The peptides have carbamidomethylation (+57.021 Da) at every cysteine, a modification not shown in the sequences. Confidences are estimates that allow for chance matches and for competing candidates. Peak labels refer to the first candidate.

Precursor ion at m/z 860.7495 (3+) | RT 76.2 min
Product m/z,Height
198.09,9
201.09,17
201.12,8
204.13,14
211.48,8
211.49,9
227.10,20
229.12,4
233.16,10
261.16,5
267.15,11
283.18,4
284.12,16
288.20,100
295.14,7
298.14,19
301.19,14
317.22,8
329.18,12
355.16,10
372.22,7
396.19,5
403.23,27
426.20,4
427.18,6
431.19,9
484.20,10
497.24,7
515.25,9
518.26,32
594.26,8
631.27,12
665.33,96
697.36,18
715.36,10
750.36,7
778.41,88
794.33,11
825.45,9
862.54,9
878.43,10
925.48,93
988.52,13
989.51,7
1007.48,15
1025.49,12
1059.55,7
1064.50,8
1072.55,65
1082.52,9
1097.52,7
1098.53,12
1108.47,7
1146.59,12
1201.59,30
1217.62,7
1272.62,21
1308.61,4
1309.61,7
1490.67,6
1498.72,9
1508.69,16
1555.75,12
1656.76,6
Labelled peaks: 288.20 is y2, 403.23 is y3, 518.26 is y4, 665.33 is y5, 778.41 is y6, 925.48 is y7, 1072.55 is y8, 1201.59 is y9, 1272.62 is y10, 1498.72 is y12, 1555.75 is y13, 329.18 is b4, 515.25 is b6, 715.36 is b8, 878.43 is b9, 1025.49 is b10, 1082.52 is b11, 1308.61 is b13, 1508.69 is b15, 198.09 is b3-H2O, 497.24 is b6-H2O, 697.36 is b8-H2O, 1007.48 is b10-H2O, 1064.50 is b11-H2O, 1490.67 is b15-H2O, 301.19 is a4, 201.09 is internal EA, 201.12 is internal TV, 227.10 is internal PE, 233.16 is internal FL-CO, 261.16 is internal FL, 267.15 is internal FF-CO, 284.12 is internal GPE, 295.14 is internal FF, 298.14 is internal PEA, 355.16 is internal GPEA, 427.18 is internal PEAE, 431.19 is internal FGPE
Call: GTGIADTVYFGPEAEFFLFDDIR, probability 0.99
Modified residues: none
Formula: C121H170N26O37
Calculated monoisotopic mass: 2579.2220 Da
Error: +1.8 ppm
Matched intensity: 80%
Backbone bonds with an ion: 15 of 22
Precursor neutral mass: 2579.227 Da
Residues the ladder does not order: G1-I4, A5-D6, T7-V8, P12-E13, I22-R23
Further peaks fit a co-eluting peptide: EVASGLMSSDDAAEASAYFDFVIGK (3+), giving 204.13 is y2, 229.12 is b2, 317.22 is y3, 825.45 is y7, 988.52 is y8, 1059.55 is y9, 1146.59 is y10, 1217.62 is y11

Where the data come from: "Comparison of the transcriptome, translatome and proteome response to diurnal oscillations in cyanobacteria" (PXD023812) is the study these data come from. Source species: Synechocystis sp. PCC 6803 substr. GT-I. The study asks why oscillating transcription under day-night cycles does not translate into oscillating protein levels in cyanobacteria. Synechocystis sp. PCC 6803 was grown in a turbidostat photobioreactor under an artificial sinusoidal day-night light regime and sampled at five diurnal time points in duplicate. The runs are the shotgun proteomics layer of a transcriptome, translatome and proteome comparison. Sample details: strain: PCC 6803 substrain GT-I; material: cells; medium: BG-11; setting: turbidostat photobioreactor, artificial day-night light regime, 7% CO2. The peptides come from proteins digested with trypsin. Mass spectrometer: Q Exactive HF. Fragmentation method: HCD.